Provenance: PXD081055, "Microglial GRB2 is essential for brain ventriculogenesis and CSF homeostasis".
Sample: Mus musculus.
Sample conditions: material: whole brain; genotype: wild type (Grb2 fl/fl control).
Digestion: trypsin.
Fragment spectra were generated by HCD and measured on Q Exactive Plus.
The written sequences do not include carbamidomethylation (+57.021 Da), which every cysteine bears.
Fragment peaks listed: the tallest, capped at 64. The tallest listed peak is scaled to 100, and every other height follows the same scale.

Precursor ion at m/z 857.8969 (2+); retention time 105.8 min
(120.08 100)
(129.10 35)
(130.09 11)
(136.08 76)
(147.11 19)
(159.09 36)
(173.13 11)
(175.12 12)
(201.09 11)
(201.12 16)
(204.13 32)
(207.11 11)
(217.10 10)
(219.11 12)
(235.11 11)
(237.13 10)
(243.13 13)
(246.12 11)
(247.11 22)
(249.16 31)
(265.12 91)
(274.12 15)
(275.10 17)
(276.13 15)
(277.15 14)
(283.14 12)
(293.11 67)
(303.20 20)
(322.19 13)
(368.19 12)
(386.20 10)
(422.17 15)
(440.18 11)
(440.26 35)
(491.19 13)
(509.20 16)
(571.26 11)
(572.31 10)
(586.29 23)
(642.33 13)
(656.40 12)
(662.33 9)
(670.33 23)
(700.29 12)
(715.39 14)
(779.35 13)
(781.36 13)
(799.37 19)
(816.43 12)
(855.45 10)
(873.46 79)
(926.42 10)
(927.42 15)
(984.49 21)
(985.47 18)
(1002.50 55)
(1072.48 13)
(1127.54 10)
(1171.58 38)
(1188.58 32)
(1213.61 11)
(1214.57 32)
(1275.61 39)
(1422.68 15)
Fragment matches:
147.11  y1+ +K
204.13  y2+ +G
303.20  y3+ +V
440.26  y4+ +H
715.39  y6+ +FQ
816.43  y7+ +T
873.46  y8+ +G
1002.50  y9+ +E
1188.58  y10+ +W
1275.61  y11+ +S
1422.68  y12+ +F
293.11  b2+ +EY
440.18  b3+ +F
129.10  y1-H2O+
130.09  y1-NH3+
855.45  y8-H2O+
984.49  y9-H2O+
985.47  y9-NH3+
275.10  b2-H2O+
422.17  b3-H2O+
509.20  b4-H2O+
265.12  a2+
207.11  FS-CO internal
217.10  FS-H2O internal
235.11  FS internal
237.13  HV internal
246.12  SW-CO internal
274.12  SW internal
276.13  FQ internal
120.08  imm(F)
136.08  imm(Y)
159.09  imm(W)
Peptide call: EYFSWEGTFQHVGK (0.99)
Modified residues: none
Molecular formula: C81H107N19O23
Precursor mass error: +0.3 ppm
Share of listed intensity explained: 66%
Bonds covered: 11 of 13
From protein: Elongation factor 1-gamma (Eef1g, Q9D8N0)
Residues: 415-428
Precursor neutral mass: 1713.779 Da